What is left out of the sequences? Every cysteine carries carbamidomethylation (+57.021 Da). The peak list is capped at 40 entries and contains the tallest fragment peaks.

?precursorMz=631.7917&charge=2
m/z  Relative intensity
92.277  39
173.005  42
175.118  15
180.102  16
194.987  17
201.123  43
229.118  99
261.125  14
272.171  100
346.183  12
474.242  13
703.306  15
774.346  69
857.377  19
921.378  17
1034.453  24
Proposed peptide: VEIM(ox)ANDQGNR
Certainty: secure, 99%
Also possible: none
Elemental formula: C49H83N17O20S; Theoretical neutral mass: 1261.5721 Da; Mass error: -2.6 ppm; Matched intensity: 61%; Cleavages seen: 7 of 10; Precursor neutral mass: 1261.569 Da
Peak labels:
y1: 175.118
a2: 201.123
b2: 229.118
int. IM(ox): 261.125
y3: 346.183
y4: 474.242
y6: 703.306
y7: 774.346
y8-CH4SO: 857.377
y8: 921.378
y9: 1034.453

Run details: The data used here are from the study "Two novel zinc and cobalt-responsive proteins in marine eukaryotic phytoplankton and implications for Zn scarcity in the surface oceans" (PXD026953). Experimental condition: organism: Thalassiosira pseudonana; strain: CCMP1335; material: whole cells; treatment: zinc added (no cobalt); time: log phase; medium: EDTA-buffered trace metal seawater medium. Proteolysis was carried out with trypsin. Source instrument: Q Exactive.